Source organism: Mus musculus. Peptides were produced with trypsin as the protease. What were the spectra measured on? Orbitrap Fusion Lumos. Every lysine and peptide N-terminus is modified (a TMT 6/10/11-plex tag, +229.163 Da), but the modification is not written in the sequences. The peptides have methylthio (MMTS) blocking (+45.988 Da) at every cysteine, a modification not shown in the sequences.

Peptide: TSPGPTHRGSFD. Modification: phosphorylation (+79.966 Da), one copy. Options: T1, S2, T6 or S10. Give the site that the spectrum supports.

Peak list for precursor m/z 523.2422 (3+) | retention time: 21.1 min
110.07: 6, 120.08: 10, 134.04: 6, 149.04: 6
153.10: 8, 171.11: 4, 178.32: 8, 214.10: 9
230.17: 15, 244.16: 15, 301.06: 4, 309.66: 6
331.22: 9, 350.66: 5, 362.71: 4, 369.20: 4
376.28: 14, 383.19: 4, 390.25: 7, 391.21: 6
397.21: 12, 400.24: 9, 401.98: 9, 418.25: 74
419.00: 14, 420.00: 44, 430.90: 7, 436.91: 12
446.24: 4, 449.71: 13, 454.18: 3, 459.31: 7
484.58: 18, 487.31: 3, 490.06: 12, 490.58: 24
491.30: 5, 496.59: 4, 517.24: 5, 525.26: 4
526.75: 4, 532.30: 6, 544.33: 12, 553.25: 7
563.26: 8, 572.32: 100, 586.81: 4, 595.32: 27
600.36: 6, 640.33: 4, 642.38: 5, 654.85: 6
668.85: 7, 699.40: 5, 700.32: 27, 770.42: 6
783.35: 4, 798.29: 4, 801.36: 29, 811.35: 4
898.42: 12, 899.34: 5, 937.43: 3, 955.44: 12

It sits on S10: TSPGPTHRGS(ph)FD. On the basis of b8^2+ at 532.30, b6 at 770.42 and y6 at 798.29, the site that fits is S10, not T6. Ion evidence (b2 at 418.25, b8^2+ at 532.30 and b4 at 572.32) fits S10, not S2. b1 at 331.22, b2 at 418.25 and b4 at 572.32 can be explained by S10 but not by T1.

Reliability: 99%
Peak identities: 110.07 -> immonium H, 120.08 -> immonium F, 134.04 -> y1, 230.17 -> tag ion, 331.22 -> b1, 350.66 -> y6-98^2+, 390.25 -> a2, 400.24 -> b2-18, 418.25 -> b2, 449.71 -> y8-98^2+, 487.31 -> a3, 490.58 -> precursor-98^3+, 517.24 -> precursor-18^3+, 526.75 -> y10-98^2+, 532.30 -> b8^2+, 544.33 -> a4, 563.26 -> y5-98, 572.32 -> b4, 595.32 -> b10-98^2+, 668.85 -> b11-98^2+, 700.32 -> y6-98, 770.42 -> b6, 798.29 -> y6, 801.36 -> y7-98, 898.42 -> y8-98, 899.34 -> y7, 955.44 -> y9-98